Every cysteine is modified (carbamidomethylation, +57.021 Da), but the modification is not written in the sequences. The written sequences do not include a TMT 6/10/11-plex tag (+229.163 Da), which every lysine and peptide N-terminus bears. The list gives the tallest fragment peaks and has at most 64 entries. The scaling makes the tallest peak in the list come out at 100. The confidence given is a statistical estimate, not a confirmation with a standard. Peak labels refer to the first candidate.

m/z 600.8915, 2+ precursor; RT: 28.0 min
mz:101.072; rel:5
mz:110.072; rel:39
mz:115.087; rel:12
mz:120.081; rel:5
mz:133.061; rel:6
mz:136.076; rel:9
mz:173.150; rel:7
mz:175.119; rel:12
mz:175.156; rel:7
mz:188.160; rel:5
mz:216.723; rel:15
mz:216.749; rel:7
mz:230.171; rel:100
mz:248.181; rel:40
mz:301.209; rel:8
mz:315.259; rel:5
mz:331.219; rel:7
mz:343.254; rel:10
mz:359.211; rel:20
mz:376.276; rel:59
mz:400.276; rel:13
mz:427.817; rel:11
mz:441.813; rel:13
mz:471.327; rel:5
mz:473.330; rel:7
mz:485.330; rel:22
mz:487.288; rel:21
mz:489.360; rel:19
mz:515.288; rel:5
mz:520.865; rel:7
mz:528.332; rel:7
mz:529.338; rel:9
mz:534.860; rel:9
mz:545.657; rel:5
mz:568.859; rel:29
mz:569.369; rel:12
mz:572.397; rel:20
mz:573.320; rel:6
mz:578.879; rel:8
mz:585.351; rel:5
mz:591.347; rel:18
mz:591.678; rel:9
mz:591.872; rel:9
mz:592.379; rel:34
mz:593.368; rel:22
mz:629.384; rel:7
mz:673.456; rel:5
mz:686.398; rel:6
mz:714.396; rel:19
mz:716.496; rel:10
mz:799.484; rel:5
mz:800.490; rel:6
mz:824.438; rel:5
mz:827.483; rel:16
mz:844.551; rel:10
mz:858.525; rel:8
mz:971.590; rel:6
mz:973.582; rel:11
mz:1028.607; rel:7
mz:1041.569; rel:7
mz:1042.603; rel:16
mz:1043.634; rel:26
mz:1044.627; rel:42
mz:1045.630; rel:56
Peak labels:
101.072 → Imm-Q
230.171 → tag ion
315.259 → a1
343.254 → b1
376.276 → y1
400.276 → b2
528.332 → b3
572.397 → y3
592.379 → precursor-NH3^2
629.384 → b4
858.525 → y6
Call: LGQTPVK, 85%
PTMs: only the fixed ones | Formula: C49[13C]8H99N11[15N]2O14 | Monoisotopic mass: 1199.7644 Da | Matched intensity: 28% | Cleavages seen: 5 of 6 | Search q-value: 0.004 | Taxon: Rattus norvegicus

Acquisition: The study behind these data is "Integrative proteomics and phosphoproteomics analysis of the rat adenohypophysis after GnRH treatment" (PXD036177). Sample organism: Rattus norvegicus. Recorded for this sample: material: adenohypophysis; multiplexed conditions: negative control and GnRH (gonadorelin) treated. The protease used was trypsin. Data were collected with HCD fragmentation on Q Exactive HF.